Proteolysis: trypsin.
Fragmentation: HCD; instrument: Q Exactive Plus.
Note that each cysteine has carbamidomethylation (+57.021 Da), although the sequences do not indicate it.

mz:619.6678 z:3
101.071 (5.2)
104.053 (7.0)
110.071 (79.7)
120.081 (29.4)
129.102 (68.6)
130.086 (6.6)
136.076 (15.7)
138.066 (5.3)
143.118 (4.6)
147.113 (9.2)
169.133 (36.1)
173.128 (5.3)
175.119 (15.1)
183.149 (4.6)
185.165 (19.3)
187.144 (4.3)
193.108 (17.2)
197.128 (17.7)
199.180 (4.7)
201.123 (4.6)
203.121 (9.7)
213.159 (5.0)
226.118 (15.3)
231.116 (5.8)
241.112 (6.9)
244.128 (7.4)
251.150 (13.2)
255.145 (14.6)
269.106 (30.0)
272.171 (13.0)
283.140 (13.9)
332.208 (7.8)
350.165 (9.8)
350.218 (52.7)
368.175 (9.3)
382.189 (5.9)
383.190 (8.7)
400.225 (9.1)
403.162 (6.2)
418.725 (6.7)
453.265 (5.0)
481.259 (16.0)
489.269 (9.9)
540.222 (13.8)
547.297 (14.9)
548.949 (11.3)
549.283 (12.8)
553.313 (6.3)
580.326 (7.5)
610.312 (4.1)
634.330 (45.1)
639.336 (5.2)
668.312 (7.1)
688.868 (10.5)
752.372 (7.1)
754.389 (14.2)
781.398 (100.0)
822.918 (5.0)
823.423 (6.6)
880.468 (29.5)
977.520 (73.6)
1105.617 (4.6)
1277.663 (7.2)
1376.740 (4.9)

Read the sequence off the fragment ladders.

Precursor neutral mass is 1855.982 Da (m/z 619.6678, charge state 3+).

The y series goes from the C-terminus, and its starting value is water plus a proton (19.018):
y1 175.119: +156.101 = R
y2 272.171: +97.052 = P
y4 547.297: +275.126 = a gap that may be F + Q, or K + M(+15.99) (this step gives no order)
y5 634.330: +87.033 = S
y6 781.398: +147.068 = F
y ion 1105.617: +324.219 = an open gap
y ion 1277.663: +172.046 = a gap that may be D + G (this step gives no order)
y ion 1376.740: +99.077 = V
From the last y ion to the intact peptide (MH+): 480.25 = an open gap

Start at 1.007 (a proton) and follow the b series from the N-terminus:
b2 213.159: +212.152 = a gap that may be L/I + V (this step gives no order)
b3 350.218: +137.059 = H
b4 481.259: +131.041 = M
b5 580.326: +99.067 = V
b7 752.372: +172.046 = a gap that may be D + G (this step gives no order)
b8 880.468: +128.096 = K
b9 977.520: +97.052 = P

Between the cleavages of b 977.520 and y 781.398, by the precursor mass: 99.08 = V

These steps get as far as <212.152>HMV<172.046>KPVFS<275.126>PR, leaving the gaps open.

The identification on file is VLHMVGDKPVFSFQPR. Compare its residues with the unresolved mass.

Gap 212.152 -> VL (212.152)
Gap 172.046 -> GD (172.048)
Gap 275.126 -> FQ (275.127)
Calculated mass 1855.977 Da; observed 1855.982 Da.

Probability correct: 99%
Fragment assignments:
- imm(Q), 101.071
- imm(M), 104.053
- imm(H), 110.071
- imm(F), 120.081
- PV-CO internal, 169.133
- y1, 175.119
- a2, 185.165
- PV internal, 197.128
- MV-CO internal, 203.121
- b2, 213.159
- QP internal, 226.118
- MV internal, 231.116
- HM-CO internal, 241.112
- DK internal, 244.128
- LH internal, 251.150
- y2-NH3, 255.145
- HM internal, 269.106
- y2, 272.171
- b3-H2O, 332.208
- b3, 350.218
- HMV internal, 368.175
- LHM internal, 382.189
- MVGD internal, 403.162
- a4, 453.265
- b4, 481.259
- b9(2+), 489.269
- y4, 547.297
- y14(3+), 548.949
- y14(3+)+i, 549.283
- y9(2+), 553.313
- b5, 580.326
- y5, 634.330
- y11(2+), 639.336
- y12(2+), 688.868
- b7, 752.372
- y13(2+), 754.389
- y6, 781.398
- y14(2+), 822.918
- y14(2+)+i, 823.423
- b8, 880.468
- b9, 977.520
- y9, 1105.617
- y11, 1277.663
- y12, 1376.740